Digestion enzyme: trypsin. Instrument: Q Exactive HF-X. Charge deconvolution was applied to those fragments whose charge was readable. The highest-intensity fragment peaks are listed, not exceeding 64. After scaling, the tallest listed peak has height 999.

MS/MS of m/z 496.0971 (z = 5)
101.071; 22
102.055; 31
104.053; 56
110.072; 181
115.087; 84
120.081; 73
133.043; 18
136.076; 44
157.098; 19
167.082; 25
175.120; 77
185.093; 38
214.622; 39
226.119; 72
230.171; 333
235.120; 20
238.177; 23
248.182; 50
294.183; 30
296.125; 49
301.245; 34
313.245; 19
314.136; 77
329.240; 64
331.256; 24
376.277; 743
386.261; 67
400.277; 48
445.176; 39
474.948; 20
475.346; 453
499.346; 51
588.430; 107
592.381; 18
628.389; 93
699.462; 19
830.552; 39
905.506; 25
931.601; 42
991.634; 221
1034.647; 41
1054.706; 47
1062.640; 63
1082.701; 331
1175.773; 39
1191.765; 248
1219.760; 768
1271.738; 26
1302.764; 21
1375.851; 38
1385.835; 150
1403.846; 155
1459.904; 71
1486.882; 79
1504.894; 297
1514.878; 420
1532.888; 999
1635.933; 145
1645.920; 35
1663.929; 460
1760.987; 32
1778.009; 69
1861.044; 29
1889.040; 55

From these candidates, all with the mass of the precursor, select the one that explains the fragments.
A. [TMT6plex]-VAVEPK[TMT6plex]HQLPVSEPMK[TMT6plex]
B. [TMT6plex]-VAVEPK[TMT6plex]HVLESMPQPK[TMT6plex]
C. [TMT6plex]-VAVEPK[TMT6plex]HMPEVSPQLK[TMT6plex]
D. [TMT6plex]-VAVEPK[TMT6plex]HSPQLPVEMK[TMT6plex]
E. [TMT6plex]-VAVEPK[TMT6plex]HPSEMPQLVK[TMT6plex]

E.

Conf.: 0.99
What each peak is: 1532.89 b10; 1219.76 b7; 376.28 y1; 1663.93 b11; 475.35 y2; 1514.88 b10-H2O; 230.17 cleaved tag; 1082.70 b6; 1504.89 a10; 1191.77 a7; 110.07 imm(H); 1403.85 b9; 1385.84 b9-H2O; 1635.93 a11; 588.43 y3; 628.39 b4; 314.14 internal PSE; 226.12 internal PQ; 329.24 b1; 104.05 imm(M); 1889.04 b13; 499.35 b3; 296.13 internal PSE-H2O; 400.28 b2; 1054.71 a6; 445.18 internal PSEM; 185.09 internal PS; 1375.85 a9; 1645.92 b11-H2O; 301.25 a1; 1760.99 b12; 102.06 imm(E); 1861.04 a13; 167.08 internal PS-H2O; 905.51 internal PK[TMT6plex]HPSE; 238.18 y2 2+; 101.07 imm(Q); 235.12 internal HP; 699.46 y4-NH3; 157.10 internal PS-CO; 592.38 internal PK[TMT6plex]H